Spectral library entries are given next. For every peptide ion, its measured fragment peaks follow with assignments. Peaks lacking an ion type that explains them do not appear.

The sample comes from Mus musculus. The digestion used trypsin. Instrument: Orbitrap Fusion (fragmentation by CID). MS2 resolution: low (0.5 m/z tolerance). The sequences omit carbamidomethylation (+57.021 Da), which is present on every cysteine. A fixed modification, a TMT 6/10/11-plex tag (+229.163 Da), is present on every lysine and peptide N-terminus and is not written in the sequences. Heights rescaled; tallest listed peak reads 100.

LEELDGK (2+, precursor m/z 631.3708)
315.48 (6) = a1
343.40 (5) = b1
359.27 (9) = y1-NH3
376.33 (17) = y1
377.27 (4) = y1 M+1
433.36 (100) = y2
472.42 (12) = b2
530.37 (12) = y3-H2O
548.30 (6) = y3
601.47 (30) = b3
622.48 (33) = precursor-H2O^2
661.66 (15) = y4
790.55 (16) = y5
829.53 (95) = b5
919.72 (8) = y6
Match probability: 99%

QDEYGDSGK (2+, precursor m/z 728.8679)
376.35 (13) = y1
473.49 (3) = b2
635.35 (100) = y4
636.43 (5) = y4 M+1
720.02 (14) = precursor-H2O^2
822.61 (100) = b5
823.45 (2) = b5 M+1
855.50 (2) = y6
937.61 (2) = b6
984.66 (3) = y7
1053.65 (3) = a8
1099.50 (3) = y8
Match probability: 95%

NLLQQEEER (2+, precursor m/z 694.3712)
304.21 (39) = y2
344.28 (16) = b1
429.43 (8) = a2
433.39 (13) = y3
457.30 (22) = b2
542.58 (3) = a3
570.43 (28) = b3
685.57 (100) = precursor-H2O^2
698.57 (6) = b4
800.50 (4) = y6-H2O
809.59 (3) = b5-NH3
818.48 (13) = y6
826.61 (14) = b5
931.57 (20) = y7
955.64 (23) = b6
1044.65 (16) = y8
1056.71 (3) = a7
1067.67 (3) = b7-NH3
1084.61 (57) = b7
1085.50 (3) = b7 M+1
1196.72 (3) = b8-NH3
1213.73 (20) = b8
1214.78 (2) = b8 M+1
Match probability: 99%